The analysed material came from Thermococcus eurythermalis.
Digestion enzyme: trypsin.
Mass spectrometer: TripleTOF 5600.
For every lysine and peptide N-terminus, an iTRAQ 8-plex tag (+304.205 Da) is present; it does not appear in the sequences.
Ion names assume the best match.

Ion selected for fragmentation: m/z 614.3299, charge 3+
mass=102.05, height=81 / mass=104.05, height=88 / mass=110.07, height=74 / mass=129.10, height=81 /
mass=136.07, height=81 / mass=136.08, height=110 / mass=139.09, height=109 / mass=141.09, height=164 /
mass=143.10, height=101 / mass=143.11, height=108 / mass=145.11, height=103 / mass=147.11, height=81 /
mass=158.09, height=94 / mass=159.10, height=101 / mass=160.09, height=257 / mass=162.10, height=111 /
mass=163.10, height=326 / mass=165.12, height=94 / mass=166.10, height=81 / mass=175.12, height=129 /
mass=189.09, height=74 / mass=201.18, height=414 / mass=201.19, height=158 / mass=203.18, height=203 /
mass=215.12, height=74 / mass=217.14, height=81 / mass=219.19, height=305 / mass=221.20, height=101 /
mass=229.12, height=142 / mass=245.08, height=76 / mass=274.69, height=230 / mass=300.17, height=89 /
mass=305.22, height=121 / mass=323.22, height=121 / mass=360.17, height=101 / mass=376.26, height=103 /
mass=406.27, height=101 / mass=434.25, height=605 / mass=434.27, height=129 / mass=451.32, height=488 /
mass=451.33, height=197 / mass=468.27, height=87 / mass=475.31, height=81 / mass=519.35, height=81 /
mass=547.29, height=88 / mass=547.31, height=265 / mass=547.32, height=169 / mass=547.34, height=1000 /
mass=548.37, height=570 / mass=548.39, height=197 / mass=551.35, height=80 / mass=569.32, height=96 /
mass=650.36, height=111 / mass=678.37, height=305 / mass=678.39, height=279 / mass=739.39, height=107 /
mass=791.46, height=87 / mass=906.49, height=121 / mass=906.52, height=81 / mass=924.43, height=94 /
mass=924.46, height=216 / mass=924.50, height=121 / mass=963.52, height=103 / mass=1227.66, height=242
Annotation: 451.32 is y1 | 548.37 is y2 | 274.69 is y2++ | 434.25 is b1 | 547.34 is b2 | 678.37 is b3 | 791.46 is b4 | 406.27 is a1 | 519.35 is a2 | 104.05 is immonium M
Interpretation: ELMLNGSEDPK
Estimated confidence: very high
Alternatives: none
Modified residues: only the fixed ones
Elemental formula: C65[13C]14H133N19[15N]2O26S
Calculated monoisotopic mass: 1839.9862 Da
Intensity explained: 33%
Cleavages seen: 6 of 10
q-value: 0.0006
Source protein: Proline dipeptidase (TEU_08375, A0A097QV37)
Position in protein: 185-195
Species: Thermococcus eurythermalis
Measured neutral mass: 1839.968 Da
Order taken from the database: N5-D9